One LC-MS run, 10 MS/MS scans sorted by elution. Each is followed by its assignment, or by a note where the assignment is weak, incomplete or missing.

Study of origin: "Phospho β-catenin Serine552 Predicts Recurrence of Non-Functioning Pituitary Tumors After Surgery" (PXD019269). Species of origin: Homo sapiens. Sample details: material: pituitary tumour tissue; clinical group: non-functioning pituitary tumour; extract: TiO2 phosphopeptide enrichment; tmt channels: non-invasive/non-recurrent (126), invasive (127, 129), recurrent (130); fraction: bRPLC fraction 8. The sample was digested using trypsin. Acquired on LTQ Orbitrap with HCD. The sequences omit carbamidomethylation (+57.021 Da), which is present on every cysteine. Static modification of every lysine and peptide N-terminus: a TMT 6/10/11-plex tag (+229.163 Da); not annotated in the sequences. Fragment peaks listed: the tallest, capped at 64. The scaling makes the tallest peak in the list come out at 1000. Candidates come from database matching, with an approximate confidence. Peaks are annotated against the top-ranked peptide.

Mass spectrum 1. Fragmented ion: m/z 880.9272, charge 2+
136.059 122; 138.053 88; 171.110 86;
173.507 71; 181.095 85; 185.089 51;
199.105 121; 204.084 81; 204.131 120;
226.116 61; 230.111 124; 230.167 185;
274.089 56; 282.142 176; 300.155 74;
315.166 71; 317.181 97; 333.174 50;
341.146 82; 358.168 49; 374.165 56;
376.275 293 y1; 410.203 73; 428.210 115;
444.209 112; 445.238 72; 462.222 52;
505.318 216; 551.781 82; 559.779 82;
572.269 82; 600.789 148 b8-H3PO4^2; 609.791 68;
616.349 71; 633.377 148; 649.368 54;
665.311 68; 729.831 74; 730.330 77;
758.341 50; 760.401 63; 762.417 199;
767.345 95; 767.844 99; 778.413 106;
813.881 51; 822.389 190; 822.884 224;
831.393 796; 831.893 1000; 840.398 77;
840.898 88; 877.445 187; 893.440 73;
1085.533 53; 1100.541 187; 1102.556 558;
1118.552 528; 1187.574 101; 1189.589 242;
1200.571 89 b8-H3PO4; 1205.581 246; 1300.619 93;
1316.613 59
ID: S[Phospho]QEREETESK - weak / SQEREET[Phospho]ESK - very weak
Positional isomers that this scan does not fully resolve.
Precursor neutral mass: 1759.840 Da

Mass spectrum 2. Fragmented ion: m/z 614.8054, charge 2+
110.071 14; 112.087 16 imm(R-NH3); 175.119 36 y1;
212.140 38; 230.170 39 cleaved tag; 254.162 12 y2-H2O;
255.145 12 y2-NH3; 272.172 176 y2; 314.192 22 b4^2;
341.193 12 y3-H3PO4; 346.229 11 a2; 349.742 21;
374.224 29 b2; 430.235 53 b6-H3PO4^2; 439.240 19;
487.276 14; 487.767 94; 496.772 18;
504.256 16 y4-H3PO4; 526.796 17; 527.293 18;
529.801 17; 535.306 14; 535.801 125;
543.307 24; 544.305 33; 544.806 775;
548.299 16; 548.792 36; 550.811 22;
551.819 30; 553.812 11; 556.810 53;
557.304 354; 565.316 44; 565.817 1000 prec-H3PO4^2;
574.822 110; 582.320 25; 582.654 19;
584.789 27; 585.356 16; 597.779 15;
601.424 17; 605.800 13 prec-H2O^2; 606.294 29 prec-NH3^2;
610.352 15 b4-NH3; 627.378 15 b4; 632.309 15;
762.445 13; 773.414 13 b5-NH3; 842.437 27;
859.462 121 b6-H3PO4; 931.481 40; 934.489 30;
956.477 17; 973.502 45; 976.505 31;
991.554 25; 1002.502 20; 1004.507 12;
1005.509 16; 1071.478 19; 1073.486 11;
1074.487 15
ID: GSPRYS[Phospho]PR - very strong
Elemental formula: C47[13C]4H83N15[15N]O17P | Source protein: Serine/arginine-rich splicing factor 1 (SRSF1, Q07955) | Precursor neutral mass: 1227.596 Da | Residues whose order the peaks leave open: G1-S2, P3-R4, Y5-S6

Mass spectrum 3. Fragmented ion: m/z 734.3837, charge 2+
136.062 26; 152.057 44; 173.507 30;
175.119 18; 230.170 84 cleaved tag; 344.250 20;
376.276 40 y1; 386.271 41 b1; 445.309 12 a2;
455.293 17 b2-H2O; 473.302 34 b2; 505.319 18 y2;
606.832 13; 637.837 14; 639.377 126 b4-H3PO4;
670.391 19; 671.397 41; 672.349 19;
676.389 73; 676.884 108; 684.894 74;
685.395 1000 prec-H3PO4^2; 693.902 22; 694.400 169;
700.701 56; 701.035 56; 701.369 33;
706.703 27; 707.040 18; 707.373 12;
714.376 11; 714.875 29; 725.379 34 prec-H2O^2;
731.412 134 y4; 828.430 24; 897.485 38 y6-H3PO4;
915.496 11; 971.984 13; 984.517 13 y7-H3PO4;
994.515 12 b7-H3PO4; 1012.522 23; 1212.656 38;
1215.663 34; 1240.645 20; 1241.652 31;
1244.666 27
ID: RSPS[Phospho]PEEK - moderate / RS[Phospho]PSPEEK - very weak
Positional isomers that this scan does not fully resolve.
Source protein: DnaJ homolog subfamily B member 2 (DNAJB2, P25686) | Precursor neutral mass: 1466.753 Da

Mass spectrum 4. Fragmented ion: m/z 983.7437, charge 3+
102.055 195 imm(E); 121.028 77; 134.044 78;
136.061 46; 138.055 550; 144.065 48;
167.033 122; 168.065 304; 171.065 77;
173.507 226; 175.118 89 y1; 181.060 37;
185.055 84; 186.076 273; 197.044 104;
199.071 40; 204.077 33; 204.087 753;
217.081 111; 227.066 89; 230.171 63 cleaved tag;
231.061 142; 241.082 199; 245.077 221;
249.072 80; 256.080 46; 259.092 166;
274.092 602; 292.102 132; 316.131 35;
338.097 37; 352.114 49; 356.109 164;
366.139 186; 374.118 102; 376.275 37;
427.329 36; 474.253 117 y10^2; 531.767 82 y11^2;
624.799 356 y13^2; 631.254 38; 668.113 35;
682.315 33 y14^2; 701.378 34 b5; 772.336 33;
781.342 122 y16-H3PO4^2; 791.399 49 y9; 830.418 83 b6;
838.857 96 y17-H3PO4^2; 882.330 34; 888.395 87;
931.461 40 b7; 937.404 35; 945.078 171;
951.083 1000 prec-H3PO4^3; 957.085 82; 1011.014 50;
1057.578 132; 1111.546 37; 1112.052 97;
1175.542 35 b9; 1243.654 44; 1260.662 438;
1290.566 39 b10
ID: NNTAAETEDDES[Phospho]DGEDRGGGTSGSLR - strong
Elemental formula: C107[13C]4H179N35[15N]O56P | Source protein: Nipped-B-like protein (NIPBL, Q6KC79) | Precursor neutral mass: 2948.209 Da | Residues whose order the peaks leave open: N1-A5, E8-D9, E11-S12, G14-E15, G18-L25

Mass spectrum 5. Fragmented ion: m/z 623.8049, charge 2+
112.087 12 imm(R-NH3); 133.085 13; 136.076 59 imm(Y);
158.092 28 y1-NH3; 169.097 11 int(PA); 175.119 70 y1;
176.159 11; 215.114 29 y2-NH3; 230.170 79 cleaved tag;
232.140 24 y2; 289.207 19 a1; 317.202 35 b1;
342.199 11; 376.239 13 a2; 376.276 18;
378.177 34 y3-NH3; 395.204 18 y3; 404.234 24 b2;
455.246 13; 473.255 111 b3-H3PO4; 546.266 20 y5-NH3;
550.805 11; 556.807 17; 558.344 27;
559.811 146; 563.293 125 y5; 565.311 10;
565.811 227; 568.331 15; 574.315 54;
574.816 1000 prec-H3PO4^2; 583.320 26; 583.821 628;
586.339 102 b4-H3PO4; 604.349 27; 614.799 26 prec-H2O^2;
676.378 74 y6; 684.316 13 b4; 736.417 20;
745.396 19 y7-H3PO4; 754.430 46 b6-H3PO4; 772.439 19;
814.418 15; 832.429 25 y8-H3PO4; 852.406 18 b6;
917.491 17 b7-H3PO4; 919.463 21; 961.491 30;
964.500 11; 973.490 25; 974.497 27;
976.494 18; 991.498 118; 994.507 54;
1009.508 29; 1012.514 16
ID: SSS[Phospho]LPAYGR - very strong
Elemental formula: C48[13C]4H85N13[15N]O19P | Source protein: Dematin (DMTN, Q08495) | Precursor neutral mass: 1245.595 Da | Residues whose order the peaks leave open: P5-A6

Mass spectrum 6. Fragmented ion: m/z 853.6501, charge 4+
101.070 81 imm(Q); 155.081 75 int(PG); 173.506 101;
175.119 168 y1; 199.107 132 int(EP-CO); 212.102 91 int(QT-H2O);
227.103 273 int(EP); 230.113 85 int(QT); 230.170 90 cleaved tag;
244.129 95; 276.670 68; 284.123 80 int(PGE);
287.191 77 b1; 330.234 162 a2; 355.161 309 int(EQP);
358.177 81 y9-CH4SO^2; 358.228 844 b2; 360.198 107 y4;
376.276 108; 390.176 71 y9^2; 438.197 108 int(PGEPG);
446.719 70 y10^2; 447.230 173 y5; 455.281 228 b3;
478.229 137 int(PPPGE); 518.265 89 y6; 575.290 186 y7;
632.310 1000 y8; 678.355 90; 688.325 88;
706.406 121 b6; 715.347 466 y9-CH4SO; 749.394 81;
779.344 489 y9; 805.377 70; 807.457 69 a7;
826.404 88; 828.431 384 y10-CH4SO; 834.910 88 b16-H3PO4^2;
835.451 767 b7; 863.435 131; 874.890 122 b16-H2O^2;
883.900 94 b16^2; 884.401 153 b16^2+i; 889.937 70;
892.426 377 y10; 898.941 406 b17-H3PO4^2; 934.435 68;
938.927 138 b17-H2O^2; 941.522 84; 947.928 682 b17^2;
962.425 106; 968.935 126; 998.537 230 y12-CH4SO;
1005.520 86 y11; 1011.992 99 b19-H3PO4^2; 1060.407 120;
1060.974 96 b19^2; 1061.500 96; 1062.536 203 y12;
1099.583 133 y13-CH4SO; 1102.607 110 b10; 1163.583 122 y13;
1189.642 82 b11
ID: GAPPPGEPGLSHS[Phospho]GSEQPEQTGLLM[Oxidation]GGASGGAR - weak / GAPPPGEPGLSHSGS[Phospho]EQPEQTGLLM[Oxidation]GGASGGAR - very weak / GAPPPGEPGLS[Phospho]HSGSEQPEQTGLLM[Oxidation]GGASGGAR - very weak
Positional isomers that this scan does not fully resolve.
Source protein: Basal cell adhesion molecule (BCAM, P50895) | Precursor neutral mass: 3410.571 Da

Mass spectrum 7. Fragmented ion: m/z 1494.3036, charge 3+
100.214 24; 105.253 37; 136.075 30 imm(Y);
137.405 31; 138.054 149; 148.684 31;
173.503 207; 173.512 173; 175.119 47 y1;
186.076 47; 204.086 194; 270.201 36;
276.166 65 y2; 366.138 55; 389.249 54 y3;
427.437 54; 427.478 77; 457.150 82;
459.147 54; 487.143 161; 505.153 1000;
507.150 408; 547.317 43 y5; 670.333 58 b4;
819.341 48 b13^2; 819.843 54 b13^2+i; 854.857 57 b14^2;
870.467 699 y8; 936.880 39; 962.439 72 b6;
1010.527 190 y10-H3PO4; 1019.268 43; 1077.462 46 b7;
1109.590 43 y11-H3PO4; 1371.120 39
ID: HTSDYEDTDTEGGAYTDQELDETLNDEVGT[Phospho]PPESAITR - strong
Elemental formula: C180[13C]4H280N46[15N]O81P | Source protein: Tight junction protein 1 (TJP1, Q07157) | Precursor neutral mass: 4479.889 Da | Residues whose order the peaks leave open: H1-D4, Y5-E6, T8-G13, Y15-T30, P31-E33, S34-A35

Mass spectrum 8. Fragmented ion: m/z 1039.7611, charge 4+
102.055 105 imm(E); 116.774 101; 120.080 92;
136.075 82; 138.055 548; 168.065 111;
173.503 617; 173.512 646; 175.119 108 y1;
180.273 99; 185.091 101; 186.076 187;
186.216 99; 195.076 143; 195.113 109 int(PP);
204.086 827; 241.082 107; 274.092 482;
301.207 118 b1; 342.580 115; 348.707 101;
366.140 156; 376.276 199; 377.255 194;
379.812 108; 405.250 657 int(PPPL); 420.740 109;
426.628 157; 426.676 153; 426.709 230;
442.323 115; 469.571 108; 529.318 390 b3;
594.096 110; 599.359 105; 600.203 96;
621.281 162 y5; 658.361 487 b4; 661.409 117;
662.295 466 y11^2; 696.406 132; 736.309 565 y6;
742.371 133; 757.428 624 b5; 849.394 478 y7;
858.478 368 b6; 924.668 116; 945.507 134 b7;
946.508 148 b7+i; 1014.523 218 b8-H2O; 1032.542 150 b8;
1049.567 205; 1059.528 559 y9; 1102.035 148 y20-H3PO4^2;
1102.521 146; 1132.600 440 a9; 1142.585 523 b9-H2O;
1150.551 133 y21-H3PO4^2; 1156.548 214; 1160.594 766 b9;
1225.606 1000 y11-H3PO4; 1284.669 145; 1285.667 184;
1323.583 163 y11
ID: ALDEVTSSQPPPLPPPPPPAQETQEPS[Phospho]PILDSEETR - strong
Elemental formula: C176[13C]4H285N43[15N]O66P | Source protein: Drebrin (DBN1, Q16643) | Precursor neutral mass: 4155.015 Da | Residues whose order the peaks leave open: L2-D3, P10-E25, P26-S27, P28-I29, S32-T35

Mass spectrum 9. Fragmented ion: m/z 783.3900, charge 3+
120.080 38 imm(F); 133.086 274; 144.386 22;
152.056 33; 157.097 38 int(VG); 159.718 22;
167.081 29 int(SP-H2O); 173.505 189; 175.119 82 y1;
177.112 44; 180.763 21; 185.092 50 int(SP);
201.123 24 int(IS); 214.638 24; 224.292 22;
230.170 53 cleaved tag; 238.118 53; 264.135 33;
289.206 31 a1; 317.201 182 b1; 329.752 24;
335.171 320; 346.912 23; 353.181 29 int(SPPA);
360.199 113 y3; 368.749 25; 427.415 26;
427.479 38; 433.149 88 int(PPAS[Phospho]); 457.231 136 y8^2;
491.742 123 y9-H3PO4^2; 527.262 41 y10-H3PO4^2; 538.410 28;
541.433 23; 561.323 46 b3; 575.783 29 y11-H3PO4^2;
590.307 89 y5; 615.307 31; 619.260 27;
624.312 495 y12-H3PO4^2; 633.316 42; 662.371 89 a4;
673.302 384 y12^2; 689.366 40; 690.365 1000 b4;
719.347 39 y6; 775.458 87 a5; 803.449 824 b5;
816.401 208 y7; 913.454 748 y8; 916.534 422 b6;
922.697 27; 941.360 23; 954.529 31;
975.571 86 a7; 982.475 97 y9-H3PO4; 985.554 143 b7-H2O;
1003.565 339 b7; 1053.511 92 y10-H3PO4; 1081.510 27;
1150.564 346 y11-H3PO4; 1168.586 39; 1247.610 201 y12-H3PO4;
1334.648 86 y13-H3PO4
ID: SPFEIISPPAS[Phospho]PPEMVGQR - very strong
Elemental formula: C99[13C]4H164N24[15N]O33PS | Source protein: Microtubule-associated protein 1A (MAP1A, P78559) | Precursor neutral mass: 2347.148 Da | Residues whose order the peaks leave open: P2-F3, P8-S11, M15-V16, G17-Q18

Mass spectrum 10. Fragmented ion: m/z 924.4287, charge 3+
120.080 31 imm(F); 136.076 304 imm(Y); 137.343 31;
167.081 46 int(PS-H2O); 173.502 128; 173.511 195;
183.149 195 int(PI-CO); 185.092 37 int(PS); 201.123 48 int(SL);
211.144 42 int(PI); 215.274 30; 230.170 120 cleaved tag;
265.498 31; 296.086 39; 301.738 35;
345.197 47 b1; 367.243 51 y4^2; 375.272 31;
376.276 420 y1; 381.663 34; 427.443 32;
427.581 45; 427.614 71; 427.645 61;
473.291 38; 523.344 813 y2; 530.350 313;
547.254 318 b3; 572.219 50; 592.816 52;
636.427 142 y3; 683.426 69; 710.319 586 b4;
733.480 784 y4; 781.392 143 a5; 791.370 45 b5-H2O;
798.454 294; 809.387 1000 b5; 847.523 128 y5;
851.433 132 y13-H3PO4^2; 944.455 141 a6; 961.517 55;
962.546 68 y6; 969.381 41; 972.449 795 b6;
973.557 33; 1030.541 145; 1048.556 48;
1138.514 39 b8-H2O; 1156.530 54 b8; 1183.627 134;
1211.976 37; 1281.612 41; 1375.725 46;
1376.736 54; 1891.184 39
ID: DSDYVYPSLES[Phospho]DEDNPIFK - strong
Elemental formula: C115[13C]8H182N23[15N]2O45P | Source protein: Lysine-specific demethylase PHF2 (PHF2, O75151) | Precursor neutral mass: 2770.264 Da | Residues whose order the peaks leave open: S2-D3, P7-S8, L9-E13